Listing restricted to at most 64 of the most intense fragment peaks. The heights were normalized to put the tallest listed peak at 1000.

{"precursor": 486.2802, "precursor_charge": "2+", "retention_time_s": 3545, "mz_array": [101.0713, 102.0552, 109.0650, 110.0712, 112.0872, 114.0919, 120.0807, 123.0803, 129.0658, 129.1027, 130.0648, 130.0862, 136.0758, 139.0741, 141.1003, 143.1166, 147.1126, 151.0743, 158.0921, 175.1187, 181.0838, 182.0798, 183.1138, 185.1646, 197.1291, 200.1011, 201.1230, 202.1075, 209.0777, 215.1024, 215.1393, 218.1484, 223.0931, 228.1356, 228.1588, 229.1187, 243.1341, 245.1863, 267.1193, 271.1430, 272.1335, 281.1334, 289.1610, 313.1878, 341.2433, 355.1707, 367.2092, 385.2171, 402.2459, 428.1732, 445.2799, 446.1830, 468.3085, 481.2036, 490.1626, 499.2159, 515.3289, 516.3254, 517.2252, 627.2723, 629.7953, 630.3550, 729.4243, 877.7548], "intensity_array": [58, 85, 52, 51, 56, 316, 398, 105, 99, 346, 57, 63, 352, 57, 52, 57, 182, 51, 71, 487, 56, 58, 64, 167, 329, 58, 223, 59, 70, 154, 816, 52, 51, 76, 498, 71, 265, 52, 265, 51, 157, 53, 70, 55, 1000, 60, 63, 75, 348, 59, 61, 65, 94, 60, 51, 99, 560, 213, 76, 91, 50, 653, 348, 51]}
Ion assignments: 175.1187 -> y1, 289.1610 -> y2, 402.2459 -> y3, 515.3289 -> y4, 630.3550 -> y5, 729.4243 -> y6, 243.1341 -> b2, 158.0921 -> y1-NH3, 272.1335 -> y2-NH3, 385.2171 -> y3-NH3, 102.0552 -> a1, 215.1393 -> a2, 112.0872 -> imm(R-NH3)
Peptide call: ELVDILNR (99%)
Elemental formula: C42H74N12O14; Mass error: +1.1 ppm; Cleavages seen: 6 of 7; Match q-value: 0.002; Protein: RNA helicase (PHATRDRAFT_17862, B7FQS8); Taxon: Phaeodactylum tricornutum; Order not fixed by the main ion series: E1-L2

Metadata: This one is from Phaeodactylum tricornutum. Experimental condition: strain: Pt1 CCMP2561; material: cells; time: 7 days. The digesting enzyme was trypsin. Instrument: Q Exactive HF; fragmentation: HCD.